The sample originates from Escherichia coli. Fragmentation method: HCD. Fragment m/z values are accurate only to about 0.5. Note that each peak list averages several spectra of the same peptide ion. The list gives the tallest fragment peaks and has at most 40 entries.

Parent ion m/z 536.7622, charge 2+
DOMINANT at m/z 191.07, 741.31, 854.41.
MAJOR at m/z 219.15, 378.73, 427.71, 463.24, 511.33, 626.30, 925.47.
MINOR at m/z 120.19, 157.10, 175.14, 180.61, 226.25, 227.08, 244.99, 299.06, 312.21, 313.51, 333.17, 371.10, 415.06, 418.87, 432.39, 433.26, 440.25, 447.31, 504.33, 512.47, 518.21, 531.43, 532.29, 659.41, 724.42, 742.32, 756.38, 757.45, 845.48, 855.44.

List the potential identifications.
1. FALDDAQHR 0.99

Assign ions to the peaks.
157.10 y1-H2O, 175.14 y1, 191.07 a2, 219.15 b2, 312.21 y2, 371.10 y6 2+, 418.87 y7-H2O 2+, 427.71 y7 2+, 440.25 y3, 447.31 b4, 463.24 y8 2+, 511.33 y4, 512.47 y4 iso1, 626.30 y5, 724.42 y6-NH3, 741.31 y6, 742.32 y6 iso1, 854.41 y7, 855.44 y7 iso1, 925.47 y8

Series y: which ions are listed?
y1, y2, y3, y4, y5, y6, y7 and y8.

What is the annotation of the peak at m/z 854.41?
At m/z 854.41: y7, corresponding to the last 7 residues (LDDAQHR), charge 1+.